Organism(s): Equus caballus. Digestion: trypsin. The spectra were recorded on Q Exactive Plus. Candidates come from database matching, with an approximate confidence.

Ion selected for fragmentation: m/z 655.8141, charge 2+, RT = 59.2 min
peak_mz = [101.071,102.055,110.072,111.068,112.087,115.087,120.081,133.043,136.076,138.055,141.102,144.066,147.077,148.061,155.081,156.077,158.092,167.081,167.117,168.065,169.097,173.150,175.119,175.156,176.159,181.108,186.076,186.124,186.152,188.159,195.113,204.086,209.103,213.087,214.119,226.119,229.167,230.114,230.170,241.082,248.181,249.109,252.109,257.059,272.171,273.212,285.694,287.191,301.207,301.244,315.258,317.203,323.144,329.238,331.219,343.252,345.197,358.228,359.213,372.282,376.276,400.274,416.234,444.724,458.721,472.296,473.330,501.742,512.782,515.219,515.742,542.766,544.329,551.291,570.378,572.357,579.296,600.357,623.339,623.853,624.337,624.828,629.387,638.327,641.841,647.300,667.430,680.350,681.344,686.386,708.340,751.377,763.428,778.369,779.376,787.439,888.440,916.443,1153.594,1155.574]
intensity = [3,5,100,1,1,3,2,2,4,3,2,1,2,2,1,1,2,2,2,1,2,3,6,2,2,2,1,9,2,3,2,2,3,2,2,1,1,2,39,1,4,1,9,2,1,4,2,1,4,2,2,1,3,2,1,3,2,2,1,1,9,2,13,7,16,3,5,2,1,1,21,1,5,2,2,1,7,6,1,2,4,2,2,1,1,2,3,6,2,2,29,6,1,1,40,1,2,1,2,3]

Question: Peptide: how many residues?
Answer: 9 residues.

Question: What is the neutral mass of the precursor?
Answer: (m/z − 1.00728) × 2 = 1309.614 Da.

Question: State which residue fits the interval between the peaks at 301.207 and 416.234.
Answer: The residue mass of aspartate (D) is 115.027, which matches the gap of 115.027.

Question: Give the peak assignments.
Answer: 301.21 is b(1), 416.23 is b(2), 579.30 is b(3), 708.34 is b(4), 779.38 is b(5), 916.44 is b(6), 458.72 is b(6)(2+), 515.74 is b(7)(2+), 515.22 is y(4)-NH3, 273.21 is a(1), 751.38 is a(5), 888.44 is a(6), 647.30 is precursor-NH3(2+), 181.11 is int AH-CO, 186.12 is int NV-CO, 209.10 is int AH, 214.12 is int NV, 252.11 is int HN, 323.14 is int AHN, 102.06 is Imm-E, 110.07 is Imm-H, 136.08 is Imm-Y, 230.17 is tag ion

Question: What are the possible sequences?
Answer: (+229.16)-ADYEAHNVY - 0.95

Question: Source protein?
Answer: Ig-like domain-containing protein (A0A3Q2LJM7), residues 114 to 122 (shared; other genes: 3).

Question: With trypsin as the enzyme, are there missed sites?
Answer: The peptide contains none.

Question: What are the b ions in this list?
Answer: b1, b2, b3, b4, b5, b6 and b7.

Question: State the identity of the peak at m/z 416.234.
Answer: The identity of the m/z 416.234 peak is b(2): the first 2 residues (AD), charge 1+.